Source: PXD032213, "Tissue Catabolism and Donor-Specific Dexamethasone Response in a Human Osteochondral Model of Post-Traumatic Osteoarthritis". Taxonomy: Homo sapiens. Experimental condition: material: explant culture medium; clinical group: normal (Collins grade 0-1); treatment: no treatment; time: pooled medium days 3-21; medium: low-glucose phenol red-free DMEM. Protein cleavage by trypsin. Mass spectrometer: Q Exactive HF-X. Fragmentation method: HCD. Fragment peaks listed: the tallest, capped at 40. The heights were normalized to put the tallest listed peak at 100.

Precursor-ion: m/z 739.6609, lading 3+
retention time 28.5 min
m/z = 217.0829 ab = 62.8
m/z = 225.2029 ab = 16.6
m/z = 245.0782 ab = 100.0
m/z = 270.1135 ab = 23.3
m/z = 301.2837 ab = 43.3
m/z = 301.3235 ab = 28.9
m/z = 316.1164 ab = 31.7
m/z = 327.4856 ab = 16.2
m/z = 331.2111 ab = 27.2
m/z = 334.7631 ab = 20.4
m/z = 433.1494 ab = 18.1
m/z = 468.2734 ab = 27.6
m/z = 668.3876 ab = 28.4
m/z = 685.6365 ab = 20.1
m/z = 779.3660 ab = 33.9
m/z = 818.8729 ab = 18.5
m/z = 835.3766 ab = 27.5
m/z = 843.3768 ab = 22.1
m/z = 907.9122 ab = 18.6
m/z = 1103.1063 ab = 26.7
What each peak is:
* 217.0829 = a2
* 245.0782 = b2
* 316.1164 = b3
* 331.2111 = y3
* 468.2734 = y4
* 668.3876 = y6
* 779.3660 = y14²⁺
* 907.9122 = y16²⁺
Plausible peptides:
- DEASEQSDEEDSVQSLHGVR - 90%
Modifications: none; Chemical formula: C87H137N27O41; Theoretical neutral mass: 2215.9465 Da; Share of listed intensity explained: 54%; Bond coverage: 7 of 19; Source protein: Chordin-like protein 2 (CHRDL2, Q6WN34); Measured neutral mass: 2215.961 Da; Order taken from the database: D1-E2, E5-Q6, S7-Q14, S15-L16, G18-R20